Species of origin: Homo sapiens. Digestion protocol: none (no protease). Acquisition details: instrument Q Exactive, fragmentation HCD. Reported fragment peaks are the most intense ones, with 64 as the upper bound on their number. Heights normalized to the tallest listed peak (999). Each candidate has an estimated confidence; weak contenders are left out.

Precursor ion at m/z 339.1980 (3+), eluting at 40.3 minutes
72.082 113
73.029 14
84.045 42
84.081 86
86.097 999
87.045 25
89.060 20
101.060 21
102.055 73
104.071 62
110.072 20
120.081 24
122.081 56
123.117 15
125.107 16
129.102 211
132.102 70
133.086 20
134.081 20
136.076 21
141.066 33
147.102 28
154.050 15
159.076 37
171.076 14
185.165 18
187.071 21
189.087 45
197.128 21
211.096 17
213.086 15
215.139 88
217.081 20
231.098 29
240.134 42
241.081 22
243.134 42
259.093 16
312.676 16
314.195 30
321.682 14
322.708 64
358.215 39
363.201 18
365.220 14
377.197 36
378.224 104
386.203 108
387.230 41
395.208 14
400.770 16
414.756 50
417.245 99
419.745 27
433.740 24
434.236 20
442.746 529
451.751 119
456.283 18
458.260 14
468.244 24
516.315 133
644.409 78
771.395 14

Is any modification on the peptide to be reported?
No modifications to list.

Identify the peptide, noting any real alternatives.
LEEKVREL
Match confidence: confident

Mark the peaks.
132.102: y1 | 417.245: y3 | 516.315: y4 | 644.409: y5 | 322.708: y5++ | 387.230: y6++ | 451.751: y7++ | 243.134: b2 | 378.224: b6++ | 442.746: b7++ | 314.195: y5-NH3++ | 433.740: b7-H2O++ | 434.236: b7-NH3++ | 215.139: a2 | 231.098: internal EE-CO | 241.081: internal EE-H2O | 259.093: internal EE | 72.082: V immonium | 84.045: E-H2O immonium | 84.081: K-NH3 immonium | 86.097: L/I immonium | 102.055: E immonium

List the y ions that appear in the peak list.
y1, y3, y4, y5, y6 and y7.

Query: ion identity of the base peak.
The signal at m/z 86.097 is annotated L/I immonium: the immonium ion of leucine or isoleucine.

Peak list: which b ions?
b2, b6 and b7.

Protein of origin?
Dynactin subunit 1 (DCTN1, Q14203), residues 450 to 457.